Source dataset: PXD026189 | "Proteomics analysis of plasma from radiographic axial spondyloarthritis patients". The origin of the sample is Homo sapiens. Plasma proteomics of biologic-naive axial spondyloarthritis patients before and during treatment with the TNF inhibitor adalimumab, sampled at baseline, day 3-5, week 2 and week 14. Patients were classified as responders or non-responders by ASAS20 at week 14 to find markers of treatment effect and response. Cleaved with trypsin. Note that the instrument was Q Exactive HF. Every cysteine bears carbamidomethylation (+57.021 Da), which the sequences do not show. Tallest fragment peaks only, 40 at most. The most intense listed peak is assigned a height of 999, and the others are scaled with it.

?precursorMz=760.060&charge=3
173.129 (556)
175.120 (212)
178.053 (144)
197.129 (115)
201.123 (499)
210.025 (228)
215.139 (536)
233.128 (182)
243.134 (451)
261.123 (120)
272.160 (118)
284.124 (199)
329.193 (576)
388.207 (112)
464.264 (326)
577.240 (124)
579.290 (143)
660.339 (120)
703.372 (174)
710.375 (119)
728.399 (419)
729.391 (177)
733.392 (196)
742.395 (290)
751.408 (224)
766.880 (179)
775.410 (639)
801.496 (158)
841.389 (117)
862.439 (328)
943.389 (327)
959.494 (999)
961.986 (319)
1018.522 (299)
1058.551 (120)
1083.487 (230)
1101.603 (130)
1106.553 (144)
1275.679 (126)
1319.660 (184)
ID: ELISERW(+15.99)KNFPSPVDAAFR 70%; or anything else 30%
Ion assignments: 173.129 int(IS-CO), 175.120 y1, 197.129 int(PV), 201.123 int(IS), 215.139 a2, 243.134 b2, 388.207 y7 2+, 464.264 y4, 579.290 y5, 660.339 b10 2+, 710.375 b6-H2O, 728.399 b6, 766.880 y13-H2O 2+, 775.410 y7, 862.439 y8, 959.494 y9, 961.986 y16 2+, 1018.522 y17 2+, 1058.551 b8, 1106.553 y10, 1319.660 b10